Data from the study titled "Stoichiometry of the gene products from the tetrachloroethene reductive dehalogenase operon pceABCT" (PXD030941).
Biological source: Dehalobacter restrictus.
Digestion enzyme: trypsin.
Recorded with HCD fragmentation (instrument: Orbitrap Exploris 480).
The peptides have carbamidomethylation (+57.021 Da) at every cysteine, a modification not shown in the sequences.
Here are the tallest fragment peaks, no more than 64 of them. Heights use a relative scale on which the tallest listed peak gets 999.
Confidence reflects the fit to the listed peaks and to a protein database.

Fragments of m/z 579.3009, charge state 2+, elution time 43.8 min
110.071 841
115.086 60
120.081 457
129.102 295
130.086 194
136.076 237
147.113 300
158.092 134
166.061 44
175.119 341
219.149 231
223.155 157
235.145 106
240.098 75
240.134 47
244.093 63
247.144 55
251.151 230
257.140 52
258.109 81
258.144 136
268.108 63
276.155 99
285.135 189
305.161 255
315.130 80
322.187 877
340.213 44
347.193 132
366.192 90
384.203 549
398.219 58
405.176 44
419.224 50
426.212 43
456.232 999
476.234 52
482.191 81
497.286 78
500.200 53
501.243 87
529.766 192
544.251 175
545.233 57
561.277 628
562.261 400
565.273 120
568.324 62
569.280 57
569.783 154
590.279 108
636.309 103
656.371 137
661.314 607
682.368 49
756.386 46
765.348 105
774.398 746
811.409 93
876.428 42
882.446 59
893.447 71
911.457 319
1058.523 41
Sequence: VFHLANEAEK
Certainty: secure, 99%
Modified residues: none
Calculated mass: 1156.5877 Da
Error: -0.4 ppm
Intensity explained: 69%
Source protein: Rubrerythrin family protein (GQ588_08340, A0A857DJJ9)
Position in protein: 101-110
Precursor neutral mass: 1156.587 Da
Residues whose order the peaks leave open: none
Assigned peaks: 147.11 y1; 276.16 y2; 347.19 y3; 476.23 y4; 590.28 y5; 661.31 y6; 774.40 y7; 911.46 y8; 456.23 y8(2+); 1058.52 y9; 529.77 y9(2+); 247.14 b2; 384.20 b3; 497.29 b4; 568.32 b5; 682.37 b6; 811.41 b7; 882.45 b8; 129.10 y1-18; 130.09 y1-17; 258.14 y2-18; 756.39 y7-18; 893.45 y8-18; 366.19 b3-18; 219.15 a2; 223.16 int. HL-28; 244.09 int. NE; 251.15 int. HL; 257.14 int. FH-28; 285.14 int. FH; 315.13 int. ANE; 322.19 int. HLA; 398.22 int. FHL; 110.07 imm H; 120.08 imm F